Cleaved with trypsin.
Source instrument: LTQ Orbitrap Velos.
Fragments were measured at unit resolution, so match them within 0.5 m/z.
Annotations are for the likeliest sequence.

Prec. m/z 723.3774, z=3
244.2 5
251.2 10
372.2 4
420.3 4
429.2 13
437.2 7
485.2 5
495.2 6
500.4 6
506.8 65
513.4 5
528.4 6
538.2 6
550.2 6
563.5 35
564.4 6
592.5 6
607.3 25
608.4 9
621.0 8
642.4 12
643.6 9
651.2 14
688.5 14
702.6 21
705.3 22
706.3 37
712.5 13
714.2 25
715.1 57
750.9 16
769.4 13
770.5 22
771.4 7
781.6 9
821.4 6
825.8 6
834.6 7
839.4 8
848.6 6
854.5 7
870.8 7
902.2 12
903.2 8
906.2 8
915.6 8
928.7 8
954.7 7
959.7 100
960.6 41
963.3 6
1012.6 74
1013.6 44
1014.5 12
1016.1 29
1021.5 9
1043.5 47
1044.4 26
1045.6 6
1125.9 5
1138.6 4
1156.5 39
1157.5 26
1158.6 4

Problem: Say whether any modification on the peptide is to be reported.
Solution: Yes. Modification list: carbamidomethylation on C12.

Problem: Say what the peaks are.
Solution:
244.2: y2+ +PK
372.2: y3+ +K
429.2: y4+ +G
528.4: y5+ +V
642.4: y6+ +N
915.6: y8+ +C(cam)I
1012.6: y9+ +P
506.8: y9++
563.5: y10++ +L
621.0: y11++ +D
781.6: y14++ +YSA
902.2: y16++ +LQ
959.7: y17++ +D
1016.1: y18++ +I
251.2: b2+ +HI
607.3: b5+ +DLQ
770.5: b6+ +Y
1043.5: b9+ +SAD
1156.5: b10+ +L
839.4: b7-H2O+
513.4: b9-H2O++
1138.6: b10-H2O+
608.4: b5+ isotope
771.4: b6+ isotope
1013.6: y9+ isotope
1044.4: b9+ isotope
1157.5: b10+ isotope

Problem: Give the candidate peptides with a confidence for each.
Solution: HIDLQYSADLPC(cam)INVGKPK [0.99]

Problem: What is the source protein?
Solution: Protein argonaute 4 (AGO4, Q9ZVD5), residues 376 to 394 (not unique: other genes encoding it, 4).

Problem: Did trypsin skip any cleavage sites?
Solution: Missed cleavages: none.

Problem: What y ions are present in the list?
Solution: y2, y3, y4, y5, y6, y8, y9, y10, y11, y14, y16, y17 and y18.

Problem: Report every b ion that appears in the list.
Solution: b2, b5, b6, b9 and b10.